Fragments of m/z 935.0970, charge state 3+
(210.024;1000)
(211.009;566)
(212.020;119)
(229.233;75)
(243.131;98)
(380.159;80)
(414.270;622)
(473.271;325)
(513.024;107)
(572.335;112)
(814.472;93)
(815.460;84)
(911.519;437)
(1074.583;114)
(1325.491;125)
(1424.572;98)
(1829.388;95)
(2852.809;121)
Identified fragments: 243.131 b2 | 473.271 y5 | 572.335 y6 | 814.472 y8 | 911.519 y9 | 1074.583 y10 | 1325.491 b12 | 1424.572 b13
Candidate: LESGESMEMTDDVFSAYPLEVPASAK
Probability: 90%
Molecular formula: C121H187N27O45S2; Mass error: +2.7 ppm; Cleavages seen: 8 of 25; Taxon: Leishmania tarentolae; Measured neutral mass: 2802.269 Da

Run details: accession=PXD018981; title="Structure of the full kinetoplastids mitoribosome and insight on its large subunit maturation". Species in the dataset: Leishmania tarentolae and Trypanosoma cruzi cruzi. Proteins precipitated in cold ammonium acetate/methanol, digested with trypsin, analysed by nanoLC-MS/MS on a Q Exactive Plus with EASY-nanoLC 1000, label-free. Digestion enzyme: trypsin.